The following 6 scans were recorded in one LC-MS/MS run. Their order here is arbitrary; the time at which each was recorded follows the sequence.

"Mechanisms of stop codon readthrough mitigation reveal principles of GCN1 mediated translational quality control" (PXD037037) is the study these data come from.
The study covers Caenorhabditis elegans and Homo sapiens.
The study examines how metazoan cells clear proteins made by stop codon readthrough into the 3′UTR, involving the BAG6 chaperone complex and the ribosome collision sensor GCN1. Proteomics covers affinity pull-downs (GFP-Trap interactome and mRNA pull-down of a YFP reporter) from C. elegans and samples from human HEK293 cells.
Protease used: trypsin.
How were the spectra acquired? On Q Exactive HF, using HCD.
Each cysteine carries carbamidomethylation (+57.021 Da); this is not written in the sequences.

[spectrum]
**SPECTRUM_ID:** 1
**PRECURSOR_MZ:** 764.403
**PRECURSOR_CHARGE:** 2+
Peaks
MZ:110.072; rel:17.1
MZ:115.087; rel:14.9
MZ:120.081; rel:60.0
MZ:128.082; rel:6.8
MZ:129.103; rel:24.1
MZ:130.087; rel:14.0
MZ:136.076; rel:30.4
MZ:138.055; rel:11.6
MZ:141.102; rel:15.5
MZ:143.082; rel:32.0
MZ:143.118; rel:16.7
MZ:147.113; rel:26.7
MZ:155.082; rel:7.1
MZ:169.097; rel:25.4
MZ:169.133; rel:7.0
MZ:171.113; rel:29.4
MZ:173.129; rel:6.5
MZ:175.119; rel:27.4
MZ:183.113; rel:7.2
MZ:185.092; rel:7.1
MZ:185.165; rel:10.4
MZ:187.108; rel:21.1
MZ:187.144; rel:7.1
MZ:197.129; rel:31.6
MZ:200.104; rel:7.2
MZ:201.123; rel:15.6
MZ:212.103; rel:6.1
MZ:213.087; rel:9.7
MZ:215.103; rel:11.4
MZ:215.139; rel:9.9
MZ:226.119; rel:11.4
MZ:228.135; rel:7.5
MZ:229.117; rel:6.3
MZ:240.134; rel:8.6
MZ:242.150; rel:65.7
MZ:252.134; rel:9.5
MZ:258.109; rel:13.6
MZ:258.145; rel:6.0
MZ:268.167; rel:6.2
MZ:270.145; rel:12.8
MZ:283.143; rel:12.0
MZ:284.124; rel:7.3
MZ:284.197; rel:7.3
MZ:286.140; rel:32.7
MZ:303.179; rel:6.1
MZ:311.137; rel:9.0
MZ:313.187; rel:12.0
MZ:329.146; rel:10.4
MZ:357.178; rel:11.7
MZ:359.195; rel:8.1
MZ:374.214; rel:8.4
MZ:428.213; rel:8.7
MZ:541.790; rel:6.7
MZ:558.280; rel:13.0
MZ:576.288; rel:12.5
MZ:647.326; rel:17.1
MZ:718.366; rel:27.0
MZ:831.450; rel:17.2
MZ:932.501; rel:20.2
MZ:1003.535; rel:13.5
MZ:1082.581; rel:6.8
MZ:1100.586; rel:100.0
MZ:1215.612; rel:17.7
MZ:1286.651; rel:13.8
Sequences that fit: {"AAVADPATLAAW[+15.9949]AQR": "high, 90%"}
Peak labels: 115.087 -> a2; 141.102 -> int. PA-CO; 143.082 -> b2; 143.118 -> int. AV-CO; 169.097 -> int. PA; 171.113 -> int. AV; 175.119 -> y1; 185.092 -> int. DP-CO; 187.144 -> int. TL-CO; 197.129 -> int. TL-H2O; 200.104 -> int. AQ; 213.087 -> int. DP; 215.139 -> int. TL; 242.150 -> b3; 252.134 -> int. PAT-H2O; 270.145 -> int. PAT; 284.124 -> int. ADP; 286.140 -> int. VAD; 303.179 -> y2; 313.187 -> b4; 357.178 -> int. AVAD; 374.214 -> y3; 428.213 -> b5; 541.790 -> y10-H2O(2+); 558.280 -> y4-H2O; 576.288 -> y4; 647.326 -> y5; 718.366 -> y6; 831.450 -> y7; 932.501 -> y8; 1003.535 -> y9; 1082.581 -> y10-H2O; 1100.586 -> y10; 1215.612 -> y11; 1286.651 -> y12
tR = 125.7 min

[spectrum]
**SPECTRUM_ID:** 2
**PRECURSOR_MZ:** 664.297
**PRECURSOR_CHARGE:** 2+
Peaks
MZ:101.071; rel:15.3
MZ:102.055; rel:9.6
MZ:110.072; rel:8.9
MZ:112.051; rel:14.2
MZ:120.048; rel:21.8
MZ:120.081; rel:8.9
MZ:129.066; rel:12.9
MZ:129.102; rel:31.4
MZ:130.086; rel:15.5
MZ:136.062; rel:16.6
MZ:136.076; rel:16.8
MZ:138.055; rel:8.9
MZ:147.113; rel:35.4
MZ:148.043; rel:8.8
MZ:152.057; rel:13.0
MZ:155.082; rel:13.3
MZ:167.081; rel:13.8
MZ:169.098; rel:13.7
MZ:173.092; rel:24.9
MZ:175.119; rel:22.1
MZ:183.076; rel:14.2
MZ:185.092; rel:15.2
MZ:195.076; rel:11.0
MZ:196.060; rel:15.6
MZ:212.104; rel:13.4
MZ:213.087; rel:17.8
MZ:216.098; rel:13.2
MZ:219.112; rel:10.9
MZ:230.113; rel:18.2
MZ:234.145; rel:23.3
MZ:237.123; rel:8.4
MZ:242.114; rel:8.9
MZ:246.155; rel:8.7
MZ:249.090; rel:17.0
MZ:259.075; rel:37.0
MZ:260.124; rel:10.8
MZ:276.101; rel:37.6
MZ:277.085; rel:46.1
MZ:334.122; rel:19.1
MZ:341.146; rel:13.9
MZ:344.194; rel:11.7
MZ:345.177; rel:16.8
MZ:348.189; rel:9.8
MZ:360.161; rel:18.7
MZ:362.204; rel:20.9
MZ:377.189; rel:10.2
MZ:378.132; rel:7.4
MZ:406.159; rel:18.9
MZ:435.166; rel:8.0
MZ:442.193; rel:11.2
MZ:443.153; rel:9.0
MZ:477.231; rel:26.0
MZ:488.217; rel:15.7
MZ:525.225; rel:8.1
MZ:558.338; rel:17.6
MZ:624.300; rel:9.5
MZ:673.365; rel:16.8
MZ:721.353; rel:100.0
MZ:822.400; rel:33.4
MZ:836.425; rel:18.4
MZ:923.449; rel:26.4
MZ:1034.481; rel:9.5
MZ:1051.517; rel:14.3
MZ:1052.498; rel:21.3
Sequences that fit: {"GAM[+15.9949]ETTPFDQSK": "very high, 99%"}
Peak labels: 101.071 -> a2; 102.055 -> imm(E); 120.081 -> imm(F); 129.066 -> b2; 129.102 -> y1-H2O; 130.086 -> y1-NH3; 147.113 -> y1; 212.104 -> b3-CH4SO; 234.145 -> y2; 276.101 -> b3; 341.146 -> b4-CH4SO; 344.194 -> y3-H2O; 345.177 -> y3-NH3; 362.204 -> y3; 378.132 -> int. M[+15.9949]ET; 442.193 -> b5-CH4SO; 477.231 -> y4; 488.217 -> int. PFDQ; 624.300 -> y5; 721.353 -> y6; 822.400 -> y7; 923.449 -> y8; 1034.481 -> y9-H2O; 1052.498 -> y9
tR = 43.4 min

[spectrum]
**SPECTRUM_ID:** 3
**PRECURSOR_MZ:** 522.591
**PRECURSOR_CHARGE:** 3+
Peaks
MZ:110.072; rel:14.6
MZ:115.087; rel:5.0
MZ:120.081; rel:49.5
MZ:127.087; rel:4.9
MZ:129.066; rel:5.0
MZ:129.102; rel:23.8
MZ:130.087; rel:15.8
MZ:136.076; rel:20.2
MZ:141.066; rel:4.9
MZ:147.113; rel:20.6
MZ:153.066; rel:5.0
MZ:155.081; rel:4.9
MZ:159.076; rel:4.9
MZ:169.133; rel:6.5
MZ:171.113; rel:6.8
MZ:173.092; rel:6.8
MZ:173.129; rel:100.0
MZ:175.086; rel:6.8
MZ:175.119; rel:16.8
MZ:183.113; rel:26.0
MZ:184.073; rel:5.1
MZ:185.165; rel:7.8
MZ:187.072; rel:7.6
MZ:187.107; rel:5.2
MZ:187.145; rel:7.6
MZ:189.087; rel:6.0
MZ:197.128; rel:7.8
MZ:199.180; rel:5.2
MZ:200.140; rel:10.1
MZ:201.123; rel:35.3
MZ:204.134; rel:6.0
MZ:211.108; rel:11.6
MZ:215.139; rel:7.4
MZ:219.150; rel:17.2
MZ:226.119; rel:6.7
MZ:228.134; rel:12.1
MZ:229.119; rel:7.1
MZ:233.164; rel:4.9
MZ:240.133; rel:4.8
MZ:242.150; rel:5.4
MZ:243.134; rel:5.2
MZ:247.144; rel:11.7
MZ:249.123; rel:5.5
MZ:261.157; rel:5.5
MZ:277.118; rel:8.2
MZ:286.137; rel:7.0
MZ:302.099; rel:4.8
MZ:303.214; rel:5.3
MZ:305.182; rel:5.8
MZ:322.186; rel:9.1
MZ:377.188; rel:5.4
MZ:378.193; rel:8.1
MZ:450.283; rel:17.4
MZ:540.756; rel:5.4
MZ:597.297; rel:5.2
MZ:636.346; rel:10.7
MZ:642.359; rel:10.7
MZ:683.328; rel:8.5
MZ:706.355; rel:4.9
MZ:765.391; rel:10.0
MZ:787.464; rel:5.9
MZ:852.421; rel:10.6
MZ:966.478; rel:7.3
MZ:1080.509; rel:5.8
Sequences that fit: {"SLGDLNNSEADFRK": "very high, 99%"}
Peak labels: 120.081 -> imm(F); 129.102 -> y1-H2O; 130.087 -> y1-NH3; 147.113 -> y1; 159.076 -> int. AD-CO; 171.113 -> int. LG; 173.129 -> a2; 183.113 -> b2-H2O; 187.072 -> int. AD; 200.140 -> int. LN-CO; 201.123 -> b2; 228.134 -> int. LN; 229.119 -> int. DL; 240.133 -> b3-H2O; 286.137 -> int. LGD; 303.214 -> y2; 450.283 -> y3; 540.756 -> y9(2+); 597.297 -> y10(2+); 636.346 -> y5; 683.328 -> y12(2+); 765.391 -> y6; 852.421 -> y7; 1080.509 -> y9
tR = 126.4 min

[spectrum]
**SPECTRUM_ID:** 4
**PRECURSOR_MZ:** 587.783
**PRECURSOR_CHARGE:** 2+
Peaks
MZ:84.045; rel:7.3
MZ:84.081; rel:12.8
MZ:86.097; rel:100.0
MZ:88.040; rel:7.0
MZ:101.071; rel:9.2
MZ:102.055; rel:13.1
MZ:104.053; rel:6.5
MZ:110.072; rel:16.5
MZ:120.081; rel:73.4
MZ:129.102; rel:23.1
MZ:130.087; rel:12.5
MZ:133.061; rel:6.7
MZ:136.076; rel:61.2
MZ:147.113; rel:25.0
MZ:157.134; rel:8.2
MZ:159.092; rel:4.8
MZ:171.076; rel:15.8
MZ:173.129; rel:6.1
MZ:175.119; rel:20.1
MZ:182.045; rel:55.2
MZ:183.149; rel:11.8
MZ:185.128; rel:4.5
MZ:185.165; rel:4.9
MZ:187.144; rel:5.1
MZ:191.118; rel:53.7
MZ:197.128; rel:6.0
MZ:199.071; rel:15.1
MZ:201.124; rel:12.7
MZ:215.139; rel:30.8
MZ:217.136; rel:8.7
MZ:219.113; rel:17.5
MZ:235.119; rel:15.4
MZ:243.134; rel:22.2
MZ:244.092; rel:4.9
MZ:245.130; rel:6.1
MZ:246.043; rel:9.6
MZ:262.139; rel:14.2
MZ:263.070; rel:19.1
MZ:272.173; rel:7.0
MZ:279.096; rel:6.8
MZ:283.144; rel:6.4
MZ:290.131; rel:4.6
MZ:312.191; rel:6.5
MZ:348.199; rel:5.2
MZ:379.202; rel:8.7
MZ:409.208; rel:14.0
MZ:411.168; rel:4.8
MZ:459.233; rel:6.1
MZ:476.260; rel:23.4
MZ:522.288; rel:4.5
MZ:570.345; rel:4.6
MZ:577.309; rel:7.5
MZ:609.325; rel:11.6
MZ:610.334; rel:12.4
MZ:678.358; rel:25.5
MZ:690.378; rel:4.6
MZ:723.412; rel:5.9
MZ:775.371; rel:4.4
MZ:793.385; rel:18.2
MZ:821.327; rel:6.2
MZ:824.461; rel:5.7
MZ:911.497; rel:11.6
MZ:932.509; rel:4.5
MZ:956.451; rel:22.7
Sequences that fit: {"AFYDTTPFGR": "very high, 99%"}
Peak labels: 88.040 -> imm(D); 120.081 -> imm(F); 136.076 -> imm(Y); 175.119 -> y1; 191.118 -> a2; 219.113 -> b2; 459.233 -> y4-NH3; 476.260 -> y4; 577.309 -> y5; 678.358 -> y6; 775.371 -> y7-H2O; 793.385 -> y7; 956.451 -> y8
tR = 100.0 min

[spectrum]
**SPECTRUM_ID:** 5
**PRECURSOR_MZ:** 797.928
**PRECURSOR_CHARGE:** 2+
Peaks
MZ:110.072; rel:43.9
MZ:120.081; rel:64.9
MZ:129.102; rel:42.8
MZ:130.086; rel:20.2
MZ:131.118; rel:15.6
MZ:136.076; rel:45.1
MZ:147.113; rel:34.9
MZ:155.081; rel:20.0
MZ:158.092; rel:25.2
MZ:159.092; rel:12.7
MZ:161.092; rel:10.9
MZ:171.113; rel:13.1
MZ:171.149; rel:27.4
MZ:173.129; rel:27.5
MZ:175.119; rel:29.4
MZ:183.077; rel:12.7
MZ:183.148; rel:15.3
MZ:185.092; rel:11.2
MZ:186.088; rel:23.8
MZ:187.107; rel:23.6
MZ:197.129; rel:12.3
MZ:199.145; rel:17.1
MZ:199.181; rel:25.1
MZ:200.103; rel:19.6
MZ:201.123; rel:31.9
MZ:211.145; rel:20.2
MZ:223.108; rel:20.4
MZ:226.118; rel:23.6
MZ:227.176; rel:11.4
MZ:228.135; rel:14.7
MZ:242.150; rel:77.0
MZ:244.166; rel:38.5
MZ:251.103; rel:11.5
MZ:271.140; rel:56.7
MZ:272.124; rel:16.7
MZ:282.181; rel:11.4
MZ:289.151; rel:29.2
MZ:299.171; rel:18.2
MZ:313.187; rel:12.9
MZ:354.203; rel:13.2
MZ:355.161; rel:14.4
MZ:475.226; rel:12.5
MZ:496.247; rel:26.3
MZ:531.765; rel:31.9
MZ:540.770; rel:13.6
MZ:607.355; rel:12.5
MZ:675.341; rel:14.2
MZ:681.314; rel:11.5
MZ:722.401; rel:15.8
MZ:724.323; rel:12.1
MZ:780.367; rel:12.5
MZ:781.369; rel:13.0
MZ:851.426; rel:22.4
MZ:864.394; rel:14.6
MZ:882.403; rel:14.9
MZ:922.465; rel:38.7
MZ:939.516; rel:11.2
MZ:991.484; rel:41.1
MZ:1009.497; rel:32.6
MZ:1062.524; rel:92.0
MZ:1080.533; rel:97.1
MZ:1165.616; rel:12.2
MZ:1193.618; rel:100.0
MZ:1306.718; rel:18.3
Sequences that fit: {"VVTVAHDEASALLQAA": "very high, 99%"}
Peak labels: 110.072 -> imm(H); 161.092 -> y2; 171.113 -> int. VA; 171.149 -> a2; 173.129 -> int. VT-CO; 199.145 -> b2; 199.181 -> int. LL-CO; 200.103 -> int. QA; 201.123 -> int. VT; 227.176 -> int. LL; 242.150 -> int. LQ; 271.140 -> y3-H2O; 272.124 -> y3-NH3; 282.181 -> b3-H2O; 289.151 -> y3; 313.187 -> int. LQA; 496.247 -> b10-H2O(2+); 531.765 -> b11-H2O(2+); 540.770 -> b11(2+); 607.355 -> b6; 851.426 -> b8; 922.465 -> b9; 991.484 -> b10-H2O; 1009.497 -> b10; 1062.524 -> b11-H2O; 1080.533 -> b11; 1165.616 -> a12; 1193.618 -> b12
tR = 116.3 min

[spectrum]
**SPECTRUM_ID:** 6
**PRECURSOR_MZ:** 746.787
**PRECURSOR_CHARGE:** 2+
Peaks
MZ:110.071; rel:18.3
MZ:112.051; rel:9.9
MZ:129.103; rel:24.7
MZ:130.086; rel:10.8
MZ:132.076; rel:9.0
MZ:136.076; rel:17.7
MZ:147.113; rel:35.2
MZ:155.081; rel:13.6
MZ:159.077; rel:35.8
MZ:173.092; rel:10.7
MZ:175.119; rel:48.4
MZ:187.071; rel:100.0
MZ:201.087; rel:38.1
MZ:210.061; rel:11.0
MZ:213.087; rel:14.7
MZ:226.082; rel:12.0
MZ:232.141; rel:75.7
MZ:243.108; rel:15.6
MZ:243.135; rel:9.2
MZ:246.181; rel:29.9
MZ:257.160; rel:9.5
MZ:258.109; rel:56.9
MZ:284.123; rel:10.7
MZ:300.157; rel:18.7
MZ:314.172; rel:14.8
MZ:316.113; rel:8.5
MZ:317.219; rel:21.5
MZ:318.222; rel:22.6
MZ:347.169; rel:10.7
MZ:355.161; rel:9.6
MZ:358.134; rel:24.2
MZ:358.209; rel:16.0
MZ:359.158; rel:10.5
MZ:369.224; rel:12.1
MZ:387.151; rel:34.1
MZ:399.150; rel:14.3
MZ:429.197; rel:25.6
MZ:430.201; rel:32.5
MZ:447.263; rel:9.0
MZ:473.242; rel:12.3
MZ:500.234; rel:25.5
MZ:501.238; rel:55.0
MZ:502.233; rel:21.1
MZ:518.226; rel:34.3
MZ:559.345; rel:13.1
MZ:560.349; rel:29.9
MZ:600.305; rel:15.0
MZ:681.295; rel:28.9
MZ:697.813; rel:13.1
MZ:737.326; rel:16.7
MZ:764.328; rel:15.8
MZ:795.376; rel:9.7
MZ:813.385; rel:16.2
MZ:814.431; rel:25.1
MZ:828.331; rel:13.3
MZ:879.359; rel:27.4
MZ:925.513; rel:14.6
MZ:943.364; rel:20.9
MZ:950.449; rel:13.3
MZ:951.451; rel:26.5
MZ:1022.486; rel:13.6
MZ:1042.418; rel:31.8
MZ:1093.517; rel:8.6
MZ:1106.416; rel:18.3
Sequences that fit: {"DAAEYDM[+15.9949]YGNN[+0.9840]GR": "very high, 99%"}
Peak labels: 136.076 -> imm(Y); 159.077 -> a2; 175.119 -> y1; 187.071 -> b2; 232.141 -> y2; 258.109 -> b3; 347.169 -> y3; 359.158 -> a4; 387.151 -> b4; 681.295 -> y6; 764.328 -> y7-CH4SO; 828.331 -> y7; 879.359 -> y8-CH4SO; 943.364 -> y8; 1042.418 -> y9-CH4SO; 1106.416 -> y9
tR = 43.1 min